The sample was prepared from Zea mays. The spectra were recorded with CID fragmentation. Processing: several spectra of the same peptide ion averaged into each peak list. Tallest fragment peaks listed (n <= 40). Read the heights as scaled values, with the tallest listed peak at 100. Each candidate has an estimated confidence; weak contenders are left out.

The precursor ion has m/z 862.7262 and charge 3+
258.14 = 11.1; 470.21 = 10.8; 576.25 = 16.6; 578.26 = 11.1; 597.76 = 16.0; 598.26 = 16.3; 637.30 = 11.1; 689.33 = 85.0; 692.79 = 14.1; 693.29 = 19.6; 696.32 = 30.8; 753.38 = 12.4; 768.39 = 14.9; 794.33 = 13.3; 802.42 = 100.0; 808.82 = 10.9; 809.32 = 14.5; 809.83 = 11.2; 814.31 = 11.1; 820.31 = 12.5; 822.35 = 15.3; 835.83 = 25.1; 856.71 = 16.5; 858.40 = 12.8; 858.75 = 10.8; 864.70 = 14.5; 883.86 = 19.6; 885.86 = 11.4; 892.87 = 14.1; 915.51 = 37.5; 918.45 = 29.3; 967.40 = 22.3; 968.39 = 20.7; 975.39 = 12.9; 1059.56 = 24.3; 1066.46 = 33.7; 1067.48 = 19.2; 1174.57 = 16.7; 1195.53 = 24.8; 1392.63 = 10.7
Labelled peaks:
| m/z | ion |
|---|---|
| 258.14 | y2-H2O |
| 576.25 | y6 |
| 598.26 | b9++ |
| 689.33 | y7 |
| 696.32 | y14++ |
| 802.42 | y8 |
| 820.31 | b6 |
| 856.71 | parent-H2O+++ |
| 883.86 | b15-H2O++ |
| 892.87 | b15++ |
| 915.51 | y9 |
| 967.40 | b7 |
| 968.39 | b7 M+1 |
| 1059.56 | y11 |
| 1066.46 | b8 |
| 1067.48 | b8 M+1 |
| 1174.57 | y12 |
| 1195.53 | b9 |
Leading candidate: LFFHDC(cam)FVQ(deam)GC(cam)DGSILLDAGGEK
Probability: 0.90
Modifications: carbamidomethylation on C6, deamidation on Q9 and carbamidomethylation on C11
Molecular formula: C114H168N28O37S2
Share of listed intensity explained: 62%
Order taken from the database: L1-C6, G10-C11, G13-S14, D18-K23